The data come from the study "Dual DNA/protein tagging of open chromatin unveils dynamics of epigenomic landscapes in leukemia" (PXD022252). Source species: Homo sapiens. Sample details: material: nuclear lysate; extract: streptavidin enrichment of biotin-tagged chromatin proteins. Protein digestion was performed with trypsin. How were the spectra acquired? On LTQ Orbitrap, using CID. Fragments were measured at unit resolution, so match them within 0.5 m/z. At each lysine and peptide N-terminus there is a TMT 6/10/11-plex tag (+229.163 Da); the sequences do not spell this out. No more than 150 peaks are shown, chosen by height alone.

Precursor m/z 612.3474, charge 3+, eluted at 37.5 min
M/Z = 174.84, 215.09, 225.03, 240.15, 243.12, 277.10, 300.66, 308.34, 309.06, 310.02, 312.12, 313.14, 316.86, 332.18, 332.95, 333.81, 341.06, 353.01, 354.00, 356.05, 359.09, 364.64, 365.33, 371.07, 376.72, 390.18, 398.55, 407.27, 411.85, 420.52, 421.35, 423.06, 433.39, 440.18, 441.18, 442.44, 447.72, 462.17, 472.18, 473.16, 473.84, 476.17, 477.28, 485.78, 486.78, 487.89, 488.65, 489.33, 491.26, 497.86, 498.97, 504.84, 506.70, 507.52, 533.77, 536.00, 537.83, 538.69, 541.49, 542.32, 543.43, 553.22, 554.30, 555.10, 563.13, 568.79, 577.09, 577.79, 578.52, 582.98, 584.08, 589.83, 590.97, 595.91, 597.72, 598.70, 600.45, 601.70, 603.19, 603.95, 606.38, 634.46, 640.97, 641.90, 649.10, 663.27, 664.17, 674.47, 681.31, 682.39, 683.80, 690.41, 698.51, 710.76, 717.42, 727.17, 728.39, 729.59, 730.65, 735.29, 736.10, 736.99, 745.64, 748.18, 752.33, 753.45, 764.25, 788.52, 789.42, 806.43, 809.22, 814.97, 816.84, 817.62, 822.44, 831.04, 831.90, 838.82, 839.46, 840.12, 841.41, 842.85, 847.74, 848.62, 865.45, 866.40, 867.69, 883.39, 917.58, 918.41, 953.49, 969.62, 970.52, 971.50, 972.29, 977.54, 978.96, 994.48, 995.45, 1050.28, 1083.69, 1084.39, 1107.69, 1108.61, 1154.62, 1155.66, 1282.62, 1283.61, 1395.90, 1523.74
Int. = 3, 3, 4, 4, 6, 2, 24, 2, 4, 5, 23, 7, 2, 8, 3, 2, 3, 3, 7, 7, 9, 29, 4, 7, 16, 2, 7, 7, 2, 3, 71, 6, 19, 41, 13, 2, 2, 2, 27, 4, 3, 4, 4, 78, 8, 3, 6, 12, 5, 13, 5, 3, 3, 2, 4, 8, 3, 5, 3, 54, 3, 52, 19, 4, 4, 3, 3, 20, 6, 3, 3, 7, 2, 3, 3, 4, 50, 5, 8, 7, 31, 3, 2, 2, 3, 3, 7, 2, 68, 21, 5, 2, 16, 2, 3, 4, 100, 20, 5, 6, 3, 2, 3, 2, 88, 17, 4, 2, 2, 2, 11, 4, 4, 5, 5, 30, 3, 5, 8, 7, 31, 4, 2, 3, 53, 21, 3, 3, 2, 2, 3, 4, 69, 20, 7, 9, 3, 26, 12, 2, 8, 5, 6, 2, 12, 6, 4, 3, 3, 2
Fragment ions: 300.66 b3++ | 312.12 y2 | 359.09 b1 | 364.64 b4++ | 376.72 y6++ | 421.35 b5++ | 433.39 y7++ | 440.18 y3 | 441.18 y3 iso1 | 472.18 b2 | 473.16 b2 iso1 | 485.78 b6++ | 497.86 y8++ | 542.32 b7++ | 553.22 y4 | 577.79 b8++ | 600.45 b3 | 606.38 parent-H2O+++ | 663.27 y5-H2O | 681.31 y5 | 698.51 b10++ | 728.39 b4 | 752.33 y6 | 753.45 y6 iso1 | 831.04 b12++ | 841.41 b5 | 865.45 y7 | 866.40 y7 iso1 | 970.52 b6 | 971.50 b6 iso1 | 977.54 y8-NH3 | 994.48 y8 | 995.45 y8 iso1 | 1083.69 b7 | 1154.62 b8 | 1155.66 b8 iso1 | 1282.62 b9 | 1283.61 b9 iso1 | 1523.74 b11
Call: ELQQLELAQIQHR - 0.99
Modifications: only the fixed ones | Chemical formula: C77[13C]4H136N23[15N]O24 | Precursor error: -3.3 ppm | Share of listed intensity explained: 70% | Bonds covered: 12 of 12 | Protein match: Transcription initiation factor TFIID subunit 4B (TAF4B, Q92750) | Residues: 772-784 | Organism: Homo sapiens